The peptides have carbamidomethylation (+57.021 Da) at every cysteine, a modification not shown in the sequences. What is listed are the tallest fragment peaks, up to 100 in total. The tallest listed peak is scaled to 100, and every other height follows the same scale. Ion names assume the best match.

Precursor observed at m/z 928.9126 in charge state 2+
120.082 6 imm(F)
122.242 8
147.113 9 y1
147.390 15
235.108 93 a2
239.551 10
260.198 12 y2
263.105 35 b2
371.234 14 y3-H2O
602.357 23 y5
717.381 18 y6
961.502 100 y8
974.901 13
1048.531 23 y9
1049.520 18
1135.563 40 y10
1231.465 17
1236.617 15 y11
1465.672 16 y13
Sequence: DFENDTSSPFDNVELK - 0.99
Mods: none; Cleavages seen: 10 of 15; Observed mass: 1855.811 Da; Stretches of unproven order: D1-F2, N4-D5, P9-F10, N12-E14

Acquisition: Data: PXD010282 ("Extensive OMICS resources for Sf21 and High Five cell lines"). Species in the dataset: Spodoptera frugiperda and Trichoplusia ni. Sample details: strain: High Five; material: cells; extract: tryptic peptides, high pH reversed-phase prefractionated; method: MaxQuant Andromeda peak list, HCD FTMS. Protein cleavage by trypsin. Fragments with a clear isotope pattern were recalculated as singly charged ions.